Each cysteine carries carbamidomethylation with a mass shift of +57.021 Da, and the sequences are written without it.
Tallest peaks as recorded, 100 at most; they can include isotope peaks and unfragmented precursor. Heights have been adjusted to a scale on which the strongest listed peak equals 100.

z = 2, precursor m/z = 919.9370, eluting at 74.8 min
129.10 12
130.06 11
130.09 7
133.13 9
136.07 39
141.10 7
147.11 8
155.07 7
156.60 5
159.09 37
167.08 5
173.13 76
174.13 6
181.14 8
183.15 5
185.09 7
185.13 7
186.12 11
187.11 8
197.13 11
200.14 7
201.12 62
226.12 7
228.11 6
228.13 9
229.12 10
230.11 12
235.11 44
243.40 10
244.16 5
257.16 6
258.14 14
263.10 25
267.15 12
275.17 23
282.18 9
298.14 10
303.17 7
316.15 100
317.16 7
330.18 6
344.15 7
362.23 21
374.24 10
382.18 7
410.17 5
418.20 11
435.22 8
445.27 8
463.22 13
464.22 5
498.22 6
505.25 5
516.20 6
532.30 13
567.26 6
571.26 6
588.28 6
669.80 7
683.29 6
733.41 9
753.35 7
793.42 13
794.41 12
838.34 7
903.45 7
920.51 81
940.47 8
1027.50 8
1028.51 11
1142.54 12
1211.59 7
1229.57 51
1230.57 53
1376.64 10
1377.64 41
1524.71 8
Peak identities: 147.11 -> y1+; 275.17 -> y2+; 374.24 -> y3+; 445.27 -> y4+; 532.30 -> y5+; 793.42 -> y7+; 940.47 -> y8+; 1027.50 -> y9+; 1142.54 -> y10+; 1229.57 -> y11+; 1376.64 -> y12+; 201.12 -> b2+; 316.15 -> b3+; 463.22 -> b4+; 129.10 -> y1-H2O+; 130.09 -> y1-NH3+; 257.16 -> y2-H2O+; 258.14 -> y2-NH3+; 505.25 -> y9-H2O++; 753.35 -> y13-H2O++; 298.14 -> b3-H2O+; 173.13 -> a2+; 435.22 -> a4+; 200.14 -> internal-VQ-CO; 228.13 -> internal-VQ; 229.12 -> internal-LD; 235.11 -> internal-FS; 263.10 -> internal-DF; 382.18 -> internal-FFS; 410.17 -> internal-DFF; 174.13 -> a2+ isotope; 464.22 -> b4+ isotope; 794.41 -> y7+ isotope; 1230.57 -> y11+ isotope
Proposed peptide: SLDFFSDSFFNSAVQK
P(correct): 99%
Modifications: none
Bond coverage: 13 of 15
From protein: Dolichyl-diphosphooligosaccharide--protein glycosyltransferase 48 kDa subunit (DDOST, P39656)
Position in protein: 260-275
Precursor neutral mass: 1837.859 Da
Residues whose order the peaks leave open: S1-L2, F10-N11

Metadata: In terms of species, the sample is from Homo sapiens. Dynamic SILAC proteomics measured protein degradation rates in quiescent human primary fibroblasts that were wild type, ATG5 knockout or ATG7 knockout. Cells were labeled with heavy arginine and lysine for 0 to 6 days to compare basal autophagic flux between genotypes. Lysis, acetone precipitation, two-step trypsin digestion; some samples high-pH fractionated; nano-LC (100 cm column, 3 h gradient) on Orbitrap, data-dependent HCD; MaxQuant SILAC (13C6 Arg/Lys) quantification. Experimental condition: strain: HCA2-hTert; material: primary fibroblasts; genotype: wild type; treatment: heavy SILAC labeling (13C6 Arg, 13C6 Lys); time: 4 days of labeling; medium: SILAC MEM with 15% dialyzed FBS; setting: confluent quiescent culture; fraction: 7. Fragmentation was carried out by HCD.